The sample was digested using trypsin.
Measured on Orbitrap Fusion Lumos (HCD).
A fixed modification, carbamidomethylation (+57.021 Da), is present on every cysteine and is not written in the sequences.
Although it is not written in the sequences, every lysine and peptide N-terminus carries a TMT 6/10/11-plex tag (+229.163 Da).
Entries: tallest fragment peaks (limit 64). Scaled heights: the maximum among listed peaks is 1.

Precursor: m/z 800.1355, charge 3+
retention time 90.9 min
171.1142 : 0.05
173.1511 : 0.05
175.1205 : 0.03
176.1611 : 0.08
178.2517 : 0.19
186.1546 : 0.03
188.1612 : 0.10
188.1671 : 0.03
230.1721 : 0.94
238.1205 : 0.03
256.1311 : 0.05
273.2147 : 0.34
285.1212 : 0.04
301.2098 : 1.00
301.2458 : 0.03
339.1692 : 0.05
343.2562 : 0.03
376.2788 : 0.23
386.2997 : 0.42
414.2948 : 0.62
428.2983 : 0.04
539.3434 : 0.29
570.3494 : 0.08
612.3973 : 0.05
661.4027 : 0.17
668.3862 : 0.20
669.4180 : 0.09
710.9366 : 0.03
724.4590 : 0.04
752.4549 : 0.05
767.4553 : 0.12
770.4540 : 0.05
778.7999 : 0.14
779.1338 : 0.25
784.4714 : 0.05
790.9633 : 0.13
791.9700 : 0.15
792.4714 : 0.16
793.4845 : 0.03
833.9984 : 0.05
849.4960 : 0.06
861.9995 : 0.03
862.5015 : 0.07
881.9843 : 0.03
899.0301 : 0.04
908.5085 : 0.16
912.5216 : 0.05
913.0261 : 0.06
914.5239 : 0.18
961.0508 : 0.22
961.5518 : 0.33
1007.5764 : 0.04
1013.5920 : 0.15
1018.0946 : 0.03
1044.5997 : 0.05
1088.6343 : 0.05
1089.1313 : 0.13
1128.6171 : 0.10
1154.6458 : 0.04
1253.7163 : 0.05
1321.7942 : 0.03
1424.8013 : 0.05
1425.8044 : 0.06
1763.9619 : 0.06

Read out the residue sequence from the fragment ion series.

The precursor ion (m/z 800.1355, charge 3+) has a neutral mass of 2397.385 Da.

y series (read from the C-terminus; start 19.018, water plus a proton):
y1 376.2788: +357.2610 = K(+229.16)
y2 539.3434: +163.0646 = Y
y3 668.3862: +129.0428 = E
y4 767.4553: +99.0691 = V
y5 914.5239: +147.0686 = F
y6 1013.5920: +99.0681 = V
y7 1128.6171: +115.0251 = D
Taking the last y ion from MH+ leaves 1269.77 = a gap (residues unknown)

The b ladder begins at 1.007 (a proton) and is read from the N-terminus:
b1 301.2098: +300.2025 = A with the terminal +229.16
b2 414.2948: +113.0850 = L/I
b4 612.3973: +198.1025 = a gap consistent with P + T
b5 669.4180: +57.0207 = G

Between the cleavages of b 669.4180 and y 1128.6171, by the precursor mass: 601.36 = a gap (residues unknown)

These singly charged ions give only part of the sequence: AL{198.1025}G{601.36}DVFVEYK. Read L as L or I.

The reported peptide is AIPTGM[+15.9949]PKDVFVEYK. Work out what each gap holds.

Gap 198.1025 -> PT (198.100)
Gap 601.36 -> M[+15.9949]PK[+229.1629] (601.346)
Whole peptide: calculated 2397.359 Da, measured 2397.385.

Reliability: 99%
Peak assignments: 301.2098 b1; 230.1721 intact tag; 414.2948 b2; 386.2997 a2; 273.2147 a1; 539.3434 y2; 779.1338 prec-CH4SO³⁺ M+1; 376.2788 y1; 668.3862 y3; 914.5239 y5; 792.4714 y9²⁺ M+1; 791.9700 y9²⁺; 1013.5920 y6; 778.7999 prec-CH4SO³⁺; 767.4553 y4; 1128.6171 y7; 669.4180 b5; 570.3494 internal PKD; 752.4549 b6-CH4SO; 612.3973 b4; 256.1311 internal PTG; 1321.7942 b9-CH4SO; 238.1205 internal PTG-H2O